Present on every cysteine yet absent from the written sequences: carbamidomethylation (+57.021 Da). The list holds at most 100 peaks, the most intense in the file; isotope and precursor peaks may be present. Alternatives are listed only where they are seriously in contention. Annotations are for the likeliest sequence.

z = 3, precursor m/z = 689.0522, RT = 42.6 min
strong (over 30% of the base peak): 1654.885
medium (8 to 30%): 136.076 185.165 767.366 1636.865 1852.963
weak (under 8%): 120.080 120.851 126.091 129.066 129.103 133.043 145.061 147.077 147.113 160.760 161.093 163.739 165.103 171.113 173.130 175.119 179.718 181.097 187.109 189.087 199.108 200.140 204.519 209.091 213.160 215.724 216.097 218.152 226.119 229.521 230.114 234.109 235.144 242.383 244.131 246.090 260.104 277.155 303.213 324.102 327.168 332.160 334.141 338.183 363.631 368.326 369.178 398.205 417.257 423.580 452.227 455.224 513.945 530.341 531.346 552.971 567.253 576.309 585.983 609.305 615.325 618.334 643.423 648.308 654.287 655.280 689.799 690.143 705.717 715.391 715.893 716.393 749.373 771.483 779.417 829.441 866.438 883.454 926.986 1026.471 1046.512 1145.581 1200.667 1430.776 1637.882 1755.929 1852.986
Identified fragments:
y1: 175.119
y2: 303.213
y3: 417.257
y4: 530.341
y5: 643.423
y7: 771.483
y11: 1200.667
y13^2: 715.391
y14^2: 779.417
y15: 1654.885
y16: 1755.929
y16^3: 585.983
y17: 1852.986
y17^3: 618.334
b2: 213.160
y15-H2O: 1636.865
a2: 185.165
int GA: 129.066
int PT-CO: 171.113
int PT-H2O: 181.097
int PT: 199.108
int PQ: 226.119
int QT: 230.114
int TPQ: 327.168
int PQTQ: 455.224
y4 iso1: 531.346
y13^2 iso1: 715.893
y13^2 iso2: 716.393
y15-H2O iso1: 1637.882
Matches:
1. VLPTPQTQATQEGALLNKR, 0.99
Modifications: none
Monoisotopic mass: 2064.1328 Da
Precursor mass error: +1.0 ppm
Cleavages seen: 12 of 18
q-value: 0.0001
Measured neutral mass: 2064.135 Da
Residues the ladder does not order: V1-L2, T7-Q8, A9-E12, G13-A14

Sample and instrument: Digestion enzyme: trypsin. The mass spectrometer was Q Exactive.